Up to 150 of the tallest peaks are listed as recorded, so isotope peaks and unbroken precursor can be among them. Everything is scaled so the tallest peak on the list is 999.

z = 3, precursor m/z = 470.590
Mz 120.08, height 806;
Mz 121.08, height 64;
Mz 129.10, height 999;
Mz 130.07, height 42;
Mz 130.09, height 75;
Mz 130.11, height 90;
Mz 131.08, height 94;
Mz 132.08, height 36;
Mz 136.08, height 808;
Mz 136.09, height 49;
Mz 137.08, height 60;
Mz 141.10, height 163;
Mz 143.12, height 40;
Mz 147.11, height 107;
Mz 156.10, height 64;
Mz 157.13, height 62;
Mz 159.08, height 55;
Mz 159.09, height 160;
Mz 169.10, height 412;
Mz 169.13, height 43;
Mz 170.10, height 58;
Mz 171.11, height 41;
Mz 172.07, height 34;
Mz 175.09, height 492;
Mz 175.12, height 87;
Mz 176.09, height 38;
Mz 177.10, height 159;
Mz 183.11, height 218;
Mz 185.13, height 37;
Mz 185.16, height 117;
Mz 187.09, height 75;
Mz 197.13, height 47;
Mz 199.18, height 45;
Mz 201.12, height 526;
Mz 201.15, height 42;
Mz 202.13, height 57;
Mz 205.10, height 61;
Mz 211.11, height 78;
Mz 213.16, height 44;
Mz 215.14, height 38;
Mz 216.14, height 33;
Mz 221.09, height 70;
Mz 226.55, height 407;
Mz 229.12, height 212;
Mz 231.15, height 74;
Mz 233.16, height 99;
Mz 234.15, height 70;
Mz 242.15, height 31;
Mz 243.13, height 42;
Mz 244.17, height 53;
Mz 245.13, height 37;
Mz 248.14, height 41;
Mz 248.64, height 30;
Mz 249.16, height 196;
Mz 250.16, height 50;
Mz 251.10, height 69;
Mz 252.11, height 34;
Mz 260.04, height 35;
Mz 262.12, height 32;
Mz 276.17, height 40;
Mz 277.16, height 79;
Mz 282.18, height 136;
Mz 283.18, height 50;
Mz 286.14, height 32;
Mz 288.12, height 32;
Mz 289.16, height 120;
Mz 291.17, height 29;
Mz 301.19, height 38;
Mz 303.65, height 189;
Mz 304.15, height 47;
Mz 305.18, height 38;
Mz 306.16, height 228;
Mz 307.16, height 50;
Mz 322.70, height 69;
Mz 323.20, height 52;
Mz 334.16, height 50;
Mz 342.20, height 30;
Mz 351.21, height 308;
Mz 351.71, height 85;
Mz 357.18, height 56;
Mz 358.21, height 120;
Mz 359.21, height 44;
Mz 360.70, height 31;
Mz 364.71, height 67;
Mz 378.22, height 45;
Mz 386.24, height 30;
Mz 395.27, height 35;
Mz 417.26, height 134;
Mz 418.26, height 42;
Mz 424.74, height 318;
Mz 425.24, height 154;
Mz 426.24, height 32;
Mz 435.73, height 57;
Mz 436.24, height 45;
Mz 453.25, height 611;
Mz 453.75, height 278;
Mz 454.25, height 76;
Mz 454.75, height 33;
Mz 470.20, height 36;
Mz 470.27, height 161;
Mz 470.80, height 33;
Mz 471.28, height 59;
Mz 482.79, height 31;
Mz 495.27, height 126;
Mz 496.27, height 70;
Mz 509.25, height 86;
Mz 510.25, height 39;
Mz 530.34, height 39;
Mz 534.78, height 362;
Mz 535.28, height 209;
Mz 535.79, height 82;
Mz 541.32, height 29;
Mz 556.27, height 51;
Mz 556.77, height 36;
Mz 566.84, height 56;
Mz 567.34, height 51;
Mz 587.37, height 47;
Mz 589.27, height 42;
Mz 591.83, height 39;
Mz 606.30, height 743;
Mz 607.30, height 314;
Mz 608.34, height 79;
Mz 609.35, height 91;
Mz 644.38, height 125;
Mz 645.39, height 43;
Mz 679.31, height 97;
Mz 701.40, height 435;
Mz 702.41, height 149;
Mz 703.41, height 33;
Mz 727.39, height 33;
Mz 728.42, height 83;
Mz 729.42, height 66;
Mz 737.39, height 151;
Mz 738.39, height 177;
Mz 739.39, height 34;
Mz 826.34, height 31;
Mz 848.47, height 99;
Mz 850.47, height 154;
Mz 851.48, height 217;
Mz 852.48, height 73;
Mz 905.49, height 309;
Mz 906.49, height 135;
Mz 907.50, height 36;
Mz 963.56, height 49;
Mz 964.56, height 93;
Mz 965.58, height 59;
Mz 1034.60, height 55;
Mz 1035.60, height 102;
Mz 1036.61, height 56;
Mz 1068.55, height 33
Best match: EVLYGFGGGIKGGR (very strong)
Elemental formula: C64H100N18O18
Theoretical neutral mass: 1408.7463 Da
Share of listed intensity explained: 40%
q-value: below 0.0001
From protein: NADH:ubiquinone oxidoreductase, NADH-binding (51 kD) subunit (Ferpe_1116, H9UCH4)
Species: Fervidobacterium pennivorans
Order taken from the database: E1-V2
Peak annotations: 136.08 [imm(Y)], 120.08 [imm(F)], 453.25 [y10++], 201.12 [a2], 701.40 [y8], 534.78 [y11++], 424.74 [y9++], 905.49 [y10], 351.21 [y8++], 453.75 [y10++ 13C], 229.12 [b2], 535.28 [y11++ 13C], 425.24 [y9++ 13C], 702.41 [y8 13C], 906.49 [y10 13C], 417.26 [y4], 644.38 [y7], 289.16 [y3], 848.47 [y9], 175.12 [y1], 351.71 [y8++ 13C], 535.79 [y11++ 13C2], 211.11 [b2-H2O], 454.25 [y10++ 13C2], 322.70 [y7++], 121.08 [imm(F) 13C], 137.08 [imm(Y) 13C], 202.13 [a2 13C], 323.20 [y7++ 13C], 587.37 [y6], 645.39 [y7 13C], 418.26 [y4 13C], 530.34 [y5], 907.50 [y10 13C2], 172.07 [int GGG], 1068.55 [y11], 703.41 [y8 13C2], 454.75 [y10++ 13C3], 262.12 [int GFG], 342.20 [b3]
Another precursor seems to contribute: KFPAILEIHGGPK, charge 3, m/z 469.61; its peaks: 147.11 [y1], 244.17 [y2], 276.17 [b2], 301.19 [y3], 358.21 [y4], 495.27 [y5], 850.47 [y8], 963.56 [y9], 1034.60 [y10]

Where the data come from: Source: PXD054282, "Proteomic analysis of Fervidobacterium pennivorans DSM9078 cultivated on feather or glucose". Origin (species): Fervidobacterium pennivorans DSM 9078. Sample details: strain: DSM 9078; genome: CP003260. For digestion, trypsin was used. The peptides were measured on Orbitrap Exploris 480.